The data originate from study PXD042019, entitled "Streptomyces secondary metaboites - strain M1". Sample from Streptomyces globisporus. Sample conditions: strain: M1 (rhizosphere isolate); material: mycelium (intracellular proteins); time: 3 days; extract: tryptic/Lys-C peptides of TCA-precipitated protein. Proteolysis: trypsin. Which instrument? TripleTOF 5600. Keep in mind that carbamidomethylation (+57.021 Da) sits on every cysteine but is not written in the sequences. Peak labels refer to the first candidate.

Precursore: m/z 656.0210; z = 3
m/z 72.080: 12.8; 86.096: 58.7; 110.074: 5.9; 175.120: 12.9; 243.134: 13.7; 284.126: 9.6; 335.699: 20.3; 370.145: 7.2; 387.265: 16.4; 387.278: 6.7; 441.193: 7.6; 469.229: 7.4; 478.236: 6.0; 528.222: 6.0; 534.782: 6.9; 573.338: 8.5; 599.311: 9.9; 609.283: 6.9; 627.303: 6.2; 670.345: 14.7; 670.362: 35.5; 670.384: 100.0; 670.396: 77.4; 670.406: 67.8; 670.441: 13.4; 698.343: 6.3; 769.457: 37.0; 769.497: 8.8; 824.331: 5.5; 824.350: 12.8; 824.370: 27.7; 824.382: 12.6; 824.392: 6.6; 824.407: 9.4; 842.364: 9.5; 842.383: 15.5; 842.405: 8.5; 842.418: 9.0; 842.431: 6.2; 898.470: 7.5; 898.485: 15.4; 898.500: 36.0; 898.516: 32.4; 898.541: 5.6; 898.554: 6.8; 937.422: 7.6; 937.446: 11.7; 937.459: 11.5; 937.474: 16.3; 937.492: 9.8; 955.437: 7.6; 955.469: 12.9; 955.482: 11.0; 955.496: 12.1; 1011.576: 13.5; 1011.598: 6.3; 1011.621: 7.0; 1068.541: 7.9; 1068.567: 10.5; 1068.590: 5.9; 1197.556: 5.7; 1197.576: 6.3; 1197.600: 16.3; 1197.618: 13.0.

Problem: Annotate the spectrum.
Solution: 175.120: y1+, 387.265: y3+, 573.338: y5+, 670.384: y6+, 335.699: y6++, 769.457: y7+, 898.500: y8+, 1011.576: y9+, 441.193: b4+, 528.222: b5+, 627.303: b6+, 842.383: b9+, 955.469: b10+, 478.236: b10++, 1068.541: b11+, 534.782: b11++, 1197.600: b12+, 599.311: b12++, 609.283: b6-H2O+, 824.370: b9-H2O+, 937.459: b10-H2O+, 469.229: b10-H2O++, 243.134: int. LE, 284.126: int. PAD, 72.080: imm. V, 86.096: imm. L/I, 110.074: imm. H

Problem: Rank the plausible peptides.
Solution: MTHASVAGSLLEVPADLVR
Probability: 0.99

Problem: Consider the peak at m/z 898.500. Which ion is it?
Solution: For m/z 898.500, the assignment is y8+: the last 8 residues (EVPADLVR), charge 1+.